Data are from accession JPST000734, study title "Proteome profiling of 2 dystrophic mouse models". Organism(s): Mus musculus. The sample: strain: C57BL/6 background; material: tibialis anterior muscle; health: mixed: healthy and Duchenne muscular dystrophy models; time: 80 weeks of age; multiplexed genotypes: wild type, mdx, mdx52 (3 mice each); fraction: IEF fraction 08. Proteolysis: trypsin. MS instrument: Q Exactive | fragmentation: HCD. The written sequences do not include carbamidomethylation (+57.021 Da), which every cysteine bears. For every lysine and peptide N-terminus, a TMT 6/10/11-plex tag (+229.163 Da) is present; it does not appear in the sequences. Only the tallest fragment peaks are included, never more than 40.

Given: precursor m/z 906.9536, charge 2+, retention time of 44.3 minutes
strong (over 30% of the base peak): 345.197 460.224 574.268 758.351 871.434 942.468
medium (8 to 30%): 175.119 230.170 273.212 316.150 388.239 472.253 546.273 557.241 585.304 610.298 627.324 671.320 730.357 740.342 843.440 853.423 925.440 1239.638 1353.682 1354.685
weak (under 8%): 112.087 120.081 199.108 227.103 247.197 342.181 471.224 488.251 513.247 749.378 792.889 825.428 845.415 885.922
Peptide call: DDNPSLPPFERPEA (confidence 0.99)
Theoretical neutral mass: 1811.8893 Da; Precursor mass error: +1.9 ppm; Explained intensity: 84%; Bond coverage: 9 of 13; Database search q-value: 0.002; Protein match: Albumin (Alb, P07724); Protein positions: 131-144; Taxon: Mus musculus; Termini: one end was not made by the enzyme
Explained peaks: 316.150 [y3], 472.253 [y4], 845.415 [y7], 942.468 [y8], 1239.638 [y11], 1353.682 [y12], 345.197 [b1], 460.224 [b2], 574.268 [b3], 671.320 [b4], 758.351 [b5], 871.434 [b6], 749.378 [b11^2], 730.357 [y6-H2O], 925.440 [y8-NH3], 557.241 [b3-NH3], 740.342 [b5-H2O], 853.423 [b6-H2O], 546.273 [a3], 843.440 [a6], 199.108 [internal PE-CO], 227.103 [internal PE], 342.181 [internal PPF], 471.224 [internal PPFE], 627.324 [internal PPFER], 112.087 [imm R-NH3], 120.081 [imm F], 230.170 [tag ion], 1354.685 [y12 13C]